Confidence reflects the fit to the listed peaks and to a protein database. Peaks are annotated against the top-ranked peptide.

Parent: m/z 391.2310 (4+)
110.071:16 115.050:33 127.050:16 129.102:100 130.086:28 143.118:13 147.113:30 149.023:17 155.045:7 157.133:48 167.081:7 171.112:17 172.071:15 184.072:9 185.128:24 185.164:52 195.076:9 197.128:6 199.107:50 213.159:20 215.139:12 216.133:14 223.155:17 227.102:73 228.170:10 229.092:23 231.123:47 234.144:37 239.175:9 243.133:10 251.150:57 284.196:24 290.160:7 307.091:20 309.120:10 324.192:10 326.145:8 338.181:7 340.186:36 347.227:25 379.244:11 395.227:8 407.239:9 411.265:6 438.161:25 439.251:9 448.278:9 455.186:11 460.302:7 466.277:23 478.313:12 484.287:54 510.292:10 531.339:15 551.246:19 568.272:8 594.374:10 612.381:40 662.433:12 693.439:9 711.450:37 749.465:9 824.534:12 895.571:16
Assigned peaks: y1 +K 147.113 | y2 +S 234.144 | y3 +L 347.227 | y4 +H 484.287 | y5 +K 612.381 | y6 +V 711.450 | y7 +L 824.534 | y8 +A 895.571 | b2 +GG 115.050 | b3 +N 229.092 | b4 +P 326.145 | b5 +E 455.186 | b6 +L 568.272 | y1-H2O 129.102 | y1-NH3 130.086 | y2-H2O 216.133 | y4-H2O 466.277 | y5-H2O 594.374 | y6-H2O 693.439 | b4-NH3 309.120 | b5-NH3 438.161 | b6-NH3 551.246 | LVA internal 284.196 | HLS internal 338.181 | PEL internal 340.186 | KHL internal 379.244 | PELV internal 439.251 | LVKH internal 478.313 | PELVA internal 510.292 | immonium H 110.071
Ranked matches: {"GGNPELVALVKHLSK": 0.99}
Error: -2.5 ppm | Protein match: Geranylgeranyl pyrophosphate synthase (GGPS1, O95749) | Location: 279-293

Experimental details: The analysed material came from Homo sapiens. Enzyme: trypsin. Fragmentation technique: HCD.